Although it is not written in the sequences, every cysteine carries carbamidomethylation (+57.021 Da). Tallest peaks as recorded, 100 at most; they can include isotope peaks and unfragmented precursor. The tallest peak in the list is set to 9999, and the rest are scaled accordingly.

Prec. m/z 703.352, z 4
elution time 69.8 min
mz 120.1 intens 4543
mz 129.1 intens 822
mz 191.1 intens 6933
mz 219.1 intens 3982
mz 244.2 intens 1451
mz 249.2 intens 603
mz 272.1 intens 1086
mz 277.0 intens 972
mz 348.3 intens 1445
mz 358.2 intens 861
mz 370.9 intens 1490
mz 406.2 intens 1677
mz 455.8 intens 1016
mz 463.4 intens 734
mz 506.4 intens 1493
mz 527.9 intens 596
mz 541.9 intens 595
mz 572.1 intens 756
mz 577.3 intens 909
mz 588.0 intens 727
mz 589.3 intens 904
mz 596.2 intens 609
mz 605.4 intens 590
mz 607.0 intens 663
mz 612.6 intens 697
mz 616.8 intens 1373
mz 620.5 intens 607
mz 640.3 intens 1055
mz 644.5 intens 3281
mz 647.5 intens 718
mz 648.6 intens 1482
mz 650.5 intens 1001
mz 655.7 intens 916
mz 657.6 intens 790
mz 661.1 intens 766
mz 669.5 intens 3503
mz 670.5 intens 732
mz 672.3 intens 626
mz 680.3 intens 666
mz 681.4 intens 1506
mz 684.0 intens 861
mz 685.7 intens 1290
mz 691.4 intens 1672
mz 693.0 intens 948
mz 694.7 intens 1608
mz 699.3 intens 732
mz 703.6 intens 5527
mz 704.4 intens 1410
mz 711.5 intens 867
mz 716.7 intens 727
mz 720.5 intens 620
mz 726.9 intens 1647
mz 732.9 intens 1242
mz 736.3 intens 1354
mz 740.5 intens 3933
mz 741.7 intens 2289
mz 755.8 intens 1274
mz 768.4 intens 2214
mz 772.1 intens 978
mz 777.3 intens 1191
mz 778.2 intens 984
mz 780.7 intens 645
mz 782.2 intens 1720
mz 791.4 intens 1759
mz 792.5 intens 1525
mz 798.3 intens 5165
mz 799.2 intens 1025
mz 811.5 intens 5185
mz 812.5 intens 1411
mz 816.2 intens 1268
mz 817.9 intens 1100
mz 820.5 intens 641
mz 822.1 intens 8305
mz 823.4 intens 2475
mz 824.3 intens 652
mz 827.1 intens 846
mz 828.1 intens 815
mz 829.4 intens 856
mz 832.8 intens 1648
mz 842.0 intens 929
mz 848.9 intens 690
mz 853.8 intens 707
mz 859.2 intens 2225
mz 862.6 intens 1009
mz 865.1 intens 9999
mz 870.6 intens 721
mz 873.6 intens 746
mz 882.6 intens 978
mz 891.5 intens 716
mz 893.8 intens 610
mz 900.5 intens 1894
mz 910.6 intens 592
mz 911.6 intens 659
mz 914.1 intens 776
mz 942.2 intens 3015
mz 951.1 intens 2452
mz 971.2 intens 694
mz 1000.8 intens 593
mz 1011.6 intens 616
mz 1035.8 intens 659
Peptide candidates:
- AFEAGEEHAERWEDAATVAAGIRVPK (99%)
Modifications: none
Elemental formula: C123H188N36O40
Calculated mass: 2809.3784 Da
Bonds covered: 14 of 25
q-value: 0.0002
Source protein: Threonine synthase (SB4_01875, A0A147J2I2)
Residues: 284-309
Precursor neutral mass: 2809.379 Da
Order not shown by the fragments: A1-F2, G5-E10, R11-E13, I22-V24, P25-K26
Ions assigned:
b15++ or y24+++	865.1
y23+++	822.1
a2+	191.1
y8+	811.5
y22+++	798.3
immonium F	120.1
b2+	219.1
y7+	740.5
y6+	669.5
b17++	951.1
b16++	900.5
y10++	506.4
y7++	370.9
y2+	244.2
b3+	348.3
y8+ isotope	812.5
b13++	772.1
b14++	829.4
y1-H2O+	129.1
y6+ isotope	670.5
y16++	870.6
y5+	612.6
y10+	1011.6
y11++	541.9
y9+	910.6

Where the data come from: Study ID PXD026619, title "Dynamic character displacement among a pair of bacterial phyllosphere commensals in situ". Species in the dataset: Rhizobium sp. Leaf68 and Sphingomonas sp. Leaf257. The proteins had been digested by trypsin. Mass spectrometer Orbitrap Fusion, fragmentation HCD. Low-resolution MS/MS; allow 0.5 m/z on fragment masses.